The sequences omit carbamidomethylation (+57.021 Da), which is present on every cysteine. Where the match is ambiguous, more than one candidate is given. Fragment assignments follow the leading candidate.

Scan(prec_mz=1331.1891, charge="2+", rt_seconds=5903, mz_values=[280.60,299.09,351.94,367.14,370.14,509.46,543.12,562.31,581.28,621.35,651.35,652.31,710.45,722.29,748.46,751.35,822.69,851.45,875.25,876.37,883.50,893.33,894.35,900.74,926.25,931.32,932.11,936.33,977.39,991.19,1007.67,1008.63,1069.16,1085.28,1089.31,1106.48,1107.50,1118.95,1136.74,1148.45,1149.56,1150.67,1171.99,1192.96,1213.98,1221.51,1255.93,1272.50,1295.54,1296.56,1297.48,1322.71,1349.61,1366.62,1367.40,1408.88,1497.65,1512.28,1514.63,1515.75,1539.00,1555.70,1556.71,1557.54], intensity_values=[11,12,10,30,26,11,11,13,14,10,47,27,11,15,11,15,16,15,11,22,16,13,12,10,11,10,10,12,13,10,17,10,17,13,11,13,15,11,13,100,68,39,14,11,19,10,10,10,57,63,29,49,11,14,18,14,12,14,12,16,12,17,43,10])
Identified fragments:
y3 +GYK 367.14
y7 722.29
y8 +E 851.45
y11 +PSL 1148.45
y12 +F 1295.54
y13 +I 1408.88
y14 +F 1555.70
y18(2+) 977.39
b4 370.14
b10 893.33
b11 +N 1007.67
b12 +V 1106.48
b14 +FI 1366.62
b6-H2O 562.31
b10-NH3 876.37
b14-NH3 1349.61
y6 or b7 651.35
b11 M+1 1008.63
y11 M+1 1149.56
Best match: APNSPIAGNANVFIFPSLEAGNIGYK (99%)
Modifications: none | Molecular formula: C122H185N31O36 | Calculated mass: 2660.3599 Da | Precursor error: +1.4 ppm | Protein match: Phosphate acetyltransferase (pta, D6GQG5) | Protein positions: 252-277 | Species: Filifactor alocis | Order taken from the database: A1-S4, P5-G8, N9-A10, P16-L18, A20-I23, G24-K26

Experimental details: The sample is from Filifactor alocis. Digestion of the proteins employed trypsin. Instrument: Orbitrap Fusion, HCD. The fragment scans are low resolution (about ±0.5 m/z).